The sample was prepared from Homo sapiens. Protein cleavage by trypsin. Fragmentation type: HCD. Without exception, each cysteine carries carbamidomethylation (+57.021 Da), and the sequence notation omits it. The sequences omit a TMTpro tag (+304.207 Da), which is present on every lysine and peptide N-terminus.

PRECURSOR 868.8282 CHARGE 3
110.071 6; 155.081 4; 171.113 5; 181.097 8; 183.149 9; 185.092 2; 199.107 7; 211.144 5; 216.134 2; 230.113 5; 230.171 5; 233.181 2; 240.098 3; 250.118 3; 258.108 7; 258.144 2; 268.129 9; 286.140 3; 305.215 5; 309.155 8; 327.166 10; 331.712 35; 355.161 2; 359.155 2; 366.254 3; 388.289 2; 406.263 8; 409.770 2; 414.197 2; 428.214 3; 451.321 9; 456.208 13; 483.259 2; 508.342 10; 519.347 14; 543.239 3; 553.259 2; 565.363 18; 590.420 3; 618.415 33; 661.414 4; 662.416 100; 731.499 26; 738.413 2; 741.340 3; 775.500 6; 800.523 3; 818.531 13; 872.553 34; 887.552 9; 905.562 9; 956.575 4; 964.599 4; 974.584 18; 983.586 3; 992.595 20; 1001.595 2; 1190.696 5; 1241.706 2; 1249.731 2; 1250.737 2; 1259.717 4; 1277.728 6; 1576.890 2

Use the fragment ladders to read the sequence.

The precursor ion (m/z 868.8282, charge 3+) has a neutral mass of 2603.463 Da.

y series, C-terminal residue first, counted from water plus a proton (19.018):
y1 451.321: +432.303 = K(+304.21)
y2 508.342: +57.021 = G
y3 565.363: +57.021 = G
y4 662.416: +97.053 = P
y5 775.500: +113.084 = L/I
y6 872.553: +97.053 = P
y7 1001.595: +129.042 = E
Difference between MH+ and the last y ion: 1602.88 = a gap of unknown composition

Here is the b series, read from the N-terminus and starting from a proton (1.007):
b1 406.263: +405.256 = T with the terminal +304.21
b2 519.347: +113.084 = L/I
b3 618.415: +99.068 = V
b4 731.499: +113.084 = L/I
b5 818.531: +87.032 = S
b6 905.562: +87.031 = S
b7 992.595: +87.033 = S
b9 1190.696: +198.101 = a gap that could be P + T
b10 1277.728: +87.032 = S

Across the two ladders, b 1277.728 to the complement of y 1001.595: 326.15 = a gap of unknown composition

That gives TLVLSSS<gap 198.101>S<gap 326.15>EPLPGGK; these steps do not settle the rest. L is written for L/I.

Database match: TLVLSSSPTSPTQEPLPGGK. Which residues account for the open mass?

PT weighs 198.100, for the gap of 198.101.
PTQ weighs 326.159, for the gap of 326.15.
The whole peptide comes to 2603.467 Da, against 2603.463 measured.

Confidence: confident
What each peak is:
155.081	internal PG
171.113	internal PT-CO
181.097	internal PT-H2O
183.149	internal PL-CO
185.092	internal SP
199.107	internal PT
211.144	internal PL
230.113	internal TQ
240.098	internal QE-H2O
258.108	internal QE
268.129	internal SPT-H2O
286.140	internal SPT
305.215	intact tag
309.155	internal PTQ-H2O
327.166	internal PTQ
331.712	y4++
355.161	internal QEP
359.155	internal TQE
406.263	b1
414.197	internal SPTQ
451.321	y1
456.208	internal PTQE
508.342	y2
519.347	b2
553.259	internal PTQEP
565.363	y3
590.420	a3
618.415	b3
662.416	y4
731.499	b4
775.500	y5
800.523	b5-H2O
818.531	b5
872.553	y6
887.552	b6-H2O
905.562	b6
964.599	a7
974.584	b7-H2O
983.586	y7-H2O
992.595	b7
1001.595	y7
1190.696	b9
1249.731	a10
1250.737	a10 iso1
1259.717	b10-H2O
1277.728	b10